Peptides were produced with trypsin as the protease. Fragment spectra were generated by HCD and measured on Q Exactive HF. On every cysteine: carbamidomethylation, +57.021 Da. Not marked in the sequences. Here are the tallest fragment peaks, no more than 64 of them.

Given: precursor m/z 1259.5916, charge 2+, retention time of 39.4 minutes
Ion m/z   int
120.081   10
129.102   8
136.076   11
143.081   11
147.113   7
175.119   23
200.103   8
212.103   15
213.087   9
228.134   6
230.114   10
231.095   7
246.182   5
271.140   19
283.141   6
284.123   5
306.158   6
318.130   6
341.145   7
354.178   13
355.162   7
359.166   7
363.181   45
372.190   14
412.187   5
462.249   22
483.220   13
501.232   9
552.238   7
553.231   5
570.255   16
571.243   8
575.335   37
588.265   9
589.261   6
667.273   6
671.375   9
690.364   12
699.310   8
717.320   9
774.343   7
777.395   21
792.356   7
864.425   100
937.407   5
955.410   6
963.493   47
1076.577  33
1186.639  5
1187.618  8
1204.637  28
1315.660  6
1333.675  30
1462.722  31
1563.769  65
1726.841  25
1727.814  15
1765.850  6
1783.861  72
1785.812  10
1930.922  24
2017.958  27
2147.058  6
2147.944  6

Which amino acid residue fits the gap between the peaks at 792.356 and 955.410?
The distance between the peaks is 163.054, which fits the residue mass of tyrosine (Y), 163.063.

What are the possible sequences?
#1 AAQTESFGYTEEQLVSSDIVGMR (99%)

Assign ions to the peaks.
175.12 is y1, 306.16 is y2, 363.18 is y3, 462.25 is y4, 575.34 is y5, 690.36 is y6, 777.40 is y7, 864.43 is y8, 963.49 is y9, 1076.58 is y10, 1204.64 is y11, 1333.68 is y12, 1462.72 is y13, 1563.77 is y14, 1726.84 is y15, 1783.86 is y16, 1930.92 is y17, 2017.96 is y18, 143.08 is b2, 271.14 is b3, 372.19 is b4, 501.23 is b5, 588.27 is b6, 792.36 is b8, 955.41 is b9, 1187.62 is y11-NH3, 1315.66 is y12-H2O, 1765.85 is y16-H2O, 354.18 is b4-H2O, 355.16 is b4-NH3, 483.22 is b5-H2O, 570.26 is b6-H2O, 717.32 is b7-H2O, 774.34 is b8-H2O, 937.41 is b9-H2O, 200.10 is internal-AQ, 212.10 is internal-QT-H2O, 230.11 is internal-QT, 318.13 is internal-TES, 120.08 is imm. F, 136.08 is imm. Y

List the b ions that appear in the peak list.
b2, b3, b4, b5, b6, b8 and b9.

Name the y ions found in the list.
y1, y2, y3, y4, y5, y6, y7, y8, y9, y10, y11, y12, y13, y14, y15, y16, y17 and y18.